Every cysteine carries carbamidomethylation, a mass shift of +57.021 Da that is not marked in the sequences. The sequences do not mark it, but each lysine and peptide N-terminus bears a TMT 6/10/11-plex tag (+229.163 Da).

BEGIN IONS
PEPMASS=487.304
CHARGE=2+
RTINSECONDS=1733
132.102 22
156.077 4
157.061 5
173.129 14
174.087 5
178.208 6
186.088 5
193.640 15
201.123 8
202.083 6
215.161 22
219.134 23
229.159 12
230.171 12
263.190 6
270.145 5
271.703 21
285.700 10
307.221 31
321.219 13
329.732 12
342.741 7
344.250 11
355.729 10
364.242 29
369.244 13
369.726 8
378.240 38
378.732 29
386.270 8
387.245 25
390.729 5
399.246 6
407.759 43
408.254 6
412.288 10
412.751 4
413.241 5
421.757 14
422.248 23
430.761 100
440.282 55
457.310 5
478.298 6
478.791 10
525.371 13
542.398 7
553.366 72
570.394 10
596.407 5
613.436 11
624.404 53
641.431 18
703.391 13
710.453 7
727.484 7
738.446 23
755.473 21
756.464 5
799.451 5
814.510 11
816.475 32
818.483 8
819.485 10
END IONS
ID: ARLANSL (likely) / ARLASNL (unlikely)
Peak identities, taking the likeliest candidate:
* 132.10 = y1
* 201.12 = y2-H2O
* 219.13 = y2
* 230.17 = whole tag
* 321.22 = b4++
* 369.73 = b5-NH3++
* 378.24 = b5++
* 412.75 = b6-H2O++
* 413.24 = b6-NH3++
* 421.76 = b6++
* 440.28 = b2-NH3
* 457.31 = b2
* 478.30 = precursor-H2O++
* 478.79 = precursor-NH3++
* 542.40 = a3
* 553.37 = b3-NH3
* 570.39 = b3
* 613.44 = a4
* 624.40 = b4-NH3
* 641.43 = b4
* 727.48 = a5
* 738.45 = b5-NH3
* 755.47 = b5

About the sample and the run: Organism(s): Mus musculus. Sample conditions: run type: fraction series; material: soleus muscle. Protein digestion was performed with trypsin. Fragmentation: HCD; instrument: LTQ Orbitrap Elite.